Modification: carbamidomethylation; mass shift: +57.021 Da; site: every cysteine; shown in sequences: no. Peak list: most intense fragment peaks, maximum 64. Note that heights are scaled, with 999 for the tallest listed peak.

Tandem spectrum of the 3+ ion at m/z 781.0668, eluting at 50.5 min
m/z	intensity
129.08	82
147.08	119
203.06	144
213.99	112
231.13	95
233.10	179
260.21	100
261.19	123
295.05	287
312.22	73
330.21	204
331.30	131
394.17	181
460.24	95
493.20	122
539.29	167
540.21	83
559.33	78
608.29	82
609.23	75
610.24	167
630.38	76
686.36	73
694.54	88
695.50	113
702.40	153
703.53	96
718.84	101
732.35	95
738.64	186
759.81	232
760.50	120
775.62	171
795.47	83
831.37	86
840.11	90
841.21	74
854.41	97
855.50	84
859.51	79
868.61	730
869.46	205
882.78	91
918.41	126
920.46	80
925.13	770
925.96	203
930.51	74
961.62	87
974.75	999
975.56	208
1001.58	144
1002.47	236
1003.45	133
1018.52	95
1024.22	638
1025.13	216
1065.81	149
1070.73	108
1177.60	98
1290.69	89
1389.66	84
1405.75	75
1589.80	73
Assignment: M[Oxidation]M[Oxidation]VVLGELGGRDEYSLVEALK
Confidence in the match: 99%
Competing matches: -
Calculated mass: 2340.1705 Da
Bond coverage: 13 of 20
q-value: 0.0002
Precursor neutral mass: 2340.179 Da
Annotated peaks: y1-H2O (129.08); y1 (147.08); y2 (260.21); b2 (295.05); b3 (394.17); y4 (460.24); b4 (493.20); y5 (559.33); y13 2+ (718.84); y20 3+ (732.35); y14 2+ (775.62); y15 2+ (840.11); y16-H2O 2+ (859.51); y16 2+ (868.61); y17 2+ (925.13); y18 2+ (974.75); b10-H2O (1001.58); y19 2+ (1024.22); b12 (1290.69)

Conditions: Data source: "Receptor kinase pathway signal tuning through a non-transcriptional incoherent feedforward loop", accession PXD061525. The sample was prepared from Arabidopsis thaliana. Peptides were generated by digestion with trypsin. MS/MS acquired on Orbitrap Fusion. Fragment tolerance: 0.5 m/z.